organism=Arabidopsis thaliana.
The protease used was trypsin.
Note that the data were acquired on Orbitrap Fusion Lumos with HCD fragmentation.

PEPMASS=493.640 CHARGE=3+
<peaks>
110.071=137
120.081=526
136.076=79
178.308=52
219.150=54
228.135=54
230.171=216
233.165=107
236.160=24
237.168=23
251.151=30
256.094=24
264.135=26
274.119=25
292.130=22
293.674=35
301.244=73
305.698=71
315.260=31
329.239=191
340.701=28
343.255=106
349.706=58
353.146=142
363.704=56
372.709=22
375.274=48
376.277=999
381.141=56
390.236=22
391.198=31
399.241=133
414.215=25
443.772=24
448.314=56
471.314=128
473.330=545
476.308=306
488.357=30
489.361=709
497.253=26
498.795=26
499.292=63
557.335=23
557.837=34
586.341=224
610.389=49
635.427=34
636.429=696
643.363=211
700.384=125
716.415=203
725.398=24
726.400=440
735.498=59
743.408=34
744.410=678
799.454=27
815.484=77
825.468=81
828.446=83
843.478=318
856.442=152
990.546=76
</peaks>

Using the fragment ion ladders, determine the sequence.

The neutral mass calculated from the precursor m/z 493.640 and charge 3+ is 1477.898 Da.

The y ladder begins at 19.018 (water plus a proton) and is read from the C-terminus:
y1 376.277: +357.259 = K(+229.16)
y2 489.361: +113.084 = L/I
y3 636.429: +147.068 = F
y4 735.498: +99.069 = V
Mass difference, last y ion to MH+: 743.41 = an unresolved gap

Start at 1.007 (a proton) and follow the b series from the N-terminus:
b1 343.255: +342.248 = L/I with the terminal +229.16
b2 471.314: +128.059 = Q
b3 586.341: +115.027 = D
b4 643.363: +57.022 = G
b5 744.410: +101.047 = T
b6 843.478: +99.068 = V
b7 990.546: +147.068 = F
Going from the last b ion to the whole peptide (MH+ minus water): 470.35 = possibly K(+229.16) + L/I

The assignment is (tmt)-LQDGTVFLK(tmt), and calculation gives its mass as 1477.891 Da. Caveat: nothing in these steps tells L from I.

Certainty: secure, 99%
Fragment matches:
376.277	y1
489.361	y2
636.429	y3
744.410	b5
120.081	F immonium
726.400	b5-H2O
843.478	b6
586.341	b3
230.171	whole tag
643.363	b4
716.415	a5
471.314	b2
343.255	b1
825.468	b6-H2O
815.484	a6
990.546	b7
735.498	y4
315.260	a1